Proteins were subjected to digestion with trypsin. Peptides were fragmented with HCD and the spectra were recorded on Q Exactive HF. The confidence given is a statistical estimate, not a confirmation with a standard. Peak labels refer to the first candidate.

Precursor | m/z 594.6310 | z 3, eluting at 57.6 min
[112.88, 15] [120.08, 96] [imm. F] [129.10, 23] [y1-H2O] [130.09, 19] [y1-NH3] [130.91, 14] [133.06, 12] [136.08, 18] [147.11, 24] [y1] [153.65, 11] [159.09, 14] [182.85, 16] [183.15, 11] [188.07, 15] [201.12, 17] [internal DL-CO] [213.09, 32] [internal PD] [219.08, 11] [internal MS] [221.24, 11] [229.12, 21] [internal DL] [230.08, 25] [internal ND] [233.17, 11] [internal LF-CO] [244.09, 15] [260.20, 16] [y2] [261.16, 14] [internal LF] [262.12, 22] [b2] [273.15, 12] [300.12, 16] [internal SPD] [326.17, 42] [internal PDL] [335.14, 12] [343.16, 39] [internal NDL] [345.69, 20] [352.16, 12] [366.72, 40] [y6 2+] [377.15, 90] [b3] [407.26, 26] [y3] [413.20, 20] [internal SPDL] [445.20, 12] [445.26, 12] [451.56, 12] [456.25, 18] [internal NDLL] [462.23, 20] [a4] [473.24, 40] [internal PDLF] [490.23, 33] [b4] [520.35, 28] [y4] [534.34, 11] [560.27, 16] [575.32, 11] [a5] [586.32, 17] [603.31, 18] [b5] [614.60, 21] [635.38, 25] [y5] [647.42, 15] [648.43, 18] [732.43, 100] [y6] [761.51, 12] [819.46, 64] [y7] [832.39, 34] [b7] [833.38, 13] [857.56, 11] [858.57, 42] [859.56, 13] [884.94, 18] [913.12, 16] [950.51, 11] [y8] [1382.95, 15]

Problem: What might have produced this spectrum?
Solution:
  FNDLLNDMSPDLFIK [very high, 99%]

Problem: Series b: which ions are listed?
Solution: b2, b3, b4, b5 and b7.

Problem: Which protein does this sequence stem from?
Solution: Histone demethylase JHD2 (JHD2, P47156), residues 458 to 472.

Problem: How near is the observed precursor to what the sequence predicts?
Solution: The computed m/z is 594.6308; the error is therefore +0.3 ppm.